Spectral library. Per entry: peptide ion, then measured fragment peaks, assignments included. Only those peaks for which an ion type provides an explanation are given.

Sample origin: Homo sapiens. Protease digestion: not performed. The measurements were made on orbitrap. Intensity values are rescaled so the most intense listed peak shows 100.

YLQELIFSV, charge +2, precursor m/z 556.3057
84.045 5 E-H2O immonium
86.097 100 L/I immonium
101.071 6 Q immonium
118.086 25 y1
120.081 59 F immonium
136.076 27 Y immonium
187.108 9 y2-H2O
205.118 36 y2
249.160 17 a2
277.155 6 b2
371.192 16 internal-LQE
405.215 5 b3
484.274 6 internal-LQEL
534.252 6 b4
619.344 5 a5
647.337 10 b5
760.425 4 b6
Chance of being right: 99%

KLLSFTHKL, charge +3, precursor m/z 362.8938
84.081 45 K-NH3 immonium
86.097 100 L/I immonium
120.081 32 F immonium
132.102 31 y1
260.197 6 y2
397.256 7 y3
498.304 8 y4
714.394 5 y6-H2O
732.402 17 y6
Chance of being right: 99%

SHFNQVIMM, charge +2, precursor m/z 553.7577
84.045 9 Q-NH3 immonium
86.097 100 L/I immonium
101.071 7 Q immonium
104.053 25 M immonium
110.071 6 H immonium
120.081 21 F immonium
150.059 13 y1
225.098 6 b2
281.098 15 y2
307.637 5 b5^2
372.166 5 b3
614.269 21 b5
713.335 36 b6
826.419 13 b7
Chance of being right: 99%

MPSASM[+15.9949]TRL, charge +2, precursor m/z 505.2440
201.106 6 a2
238.119 7 internal-PSA-H2O
256.130 4 internal-PSA
316.133 6 b3
559.322 20 y5-CH4SO
623.318 18 y5
630.358 27 y6-CH4SO
694.357 27 y6
717.391 100 y7-CH4SO
763.380 6 y7-H2O
781.389 78 y7
814.444 90 y8-CH4SO
878.442 44 y8
Chance of being right: 99%

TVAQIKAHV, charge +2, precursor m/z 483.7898
143.118 2 internal-VA-CO
171.113 3 internal-VA
173.129 100 a2
183.113 2 b2-H2O
200.103 18 internal-AQ
200.140 5 internal-KA
201.124 25 b2
209.104 7 internal-AH
242.187 7 internal-IK
244.166 2 a3
255.146 16 y2
272.161 3 b3
313.187 4 internal-AQI
326.183 9 y3
337.200 3 internal-KAH
441.284 3 internal-AQIK
450.284 2 internal-IKAH
454.278 11 y4
567.363 15 y5
678.396 12 y6-NH3
695.427 3 y6
766.459 40 y7
Chance of being right: 99%

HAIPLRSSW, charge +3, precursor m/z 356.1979
159.092 69 W immonium
181.109 44 a2
205.098 13 y1
209.104 100 b2
322.188 59 b3
535.263 47 y4
648.350 21 y5
688.427 15 b6
Chance of being right: 99%